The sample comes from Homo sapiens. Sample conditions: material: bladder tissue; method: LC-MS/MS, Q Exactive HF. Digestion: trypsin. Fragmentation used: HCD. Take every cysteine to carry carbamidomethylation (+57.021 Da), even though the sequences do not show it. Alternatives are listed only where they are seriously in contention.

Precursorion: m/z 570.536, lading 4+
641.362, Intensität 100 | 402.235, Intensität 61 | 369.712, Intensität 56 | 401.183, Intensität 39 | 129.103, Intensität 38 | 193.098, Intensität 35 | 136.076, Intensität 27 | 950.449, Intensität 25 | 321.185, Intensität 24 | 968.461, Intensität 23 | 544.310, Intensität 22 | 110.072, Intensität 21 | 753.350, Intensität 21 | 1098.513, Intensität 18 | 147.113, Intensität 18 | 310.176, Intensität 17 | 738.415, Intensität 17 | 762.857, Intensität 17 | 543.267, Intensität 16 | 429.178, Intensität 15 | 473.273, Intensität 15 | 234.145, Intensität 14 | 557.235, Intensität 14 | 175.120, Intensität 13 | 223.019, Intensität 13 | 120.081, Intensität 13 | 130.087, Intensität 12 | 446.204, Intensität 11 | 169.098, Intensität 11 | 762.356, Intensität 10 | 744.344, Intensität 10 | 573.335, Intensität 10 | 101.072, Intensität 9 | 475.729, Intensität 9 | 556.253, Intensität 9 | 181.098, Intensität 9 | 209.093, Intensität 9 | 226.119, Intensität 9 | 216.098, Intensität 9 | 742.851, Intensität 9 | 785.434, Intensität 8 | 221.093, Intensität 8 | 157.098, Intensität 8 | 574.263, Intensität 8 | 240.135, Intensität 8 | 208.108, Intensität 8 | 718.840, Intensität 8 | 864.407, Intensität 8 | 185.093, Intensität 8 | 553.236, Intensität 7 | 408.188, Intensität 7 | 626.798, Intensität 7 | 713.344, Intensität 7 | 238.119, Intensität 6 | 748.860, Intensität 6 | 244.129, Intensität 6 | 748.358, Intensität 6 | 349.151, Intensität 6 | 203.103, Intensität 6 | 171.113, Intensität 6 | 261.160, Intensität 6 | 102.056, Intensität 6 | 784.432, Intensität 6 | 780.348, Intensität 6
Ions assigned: 147.113 y1 +K, 234.145 y2 +S, 402.235 y4 +PA, 473.273 y5 +A, 544.310 y6 +A, 641.362 y7 +P, 321.185 y7^2, 738.415 y8 +P, 369.712 y8^2, 226.119 b2 +QP, 446.204 b4 +GY, 574.263 b5 +Q, 129.103 y1-18, 130.087 y1-17, 208.108 b2-18, 209.093 b2-17, 429.178 b4-17, 556.253 b5-18, 557.235 b5-17, 864.407 b8-18, 1098.513 b10-18, 626.798 b12-18^2, 718.840 b14-18^2, 762.356 b15-18^2, 101.072 a1, 157.098 internal PS-28, 169.098 internal PA, 185.093 internal PS, 193.098 internal GY-28, 221.093 internal GY, 240.135 internal PAA, 349.151 internal GYQ, 543.267 internal PPNPH, 110.072 Imm-H, 136.076 Imm-Y, 762.857 b15-18^2 M+1
Candidates:
* QPGYQPPNPHPGPSSPPAAPASK - 90%
Molecular formula: C102H151N29O31 | Explained intensity: 69% | Protein: Ribonuclease P protein subunit p25 (RPP25, Q9BUL9) | Position in protein: 148-170 | Taxon: Homo sapiens | Observed mass: 2278.115 Da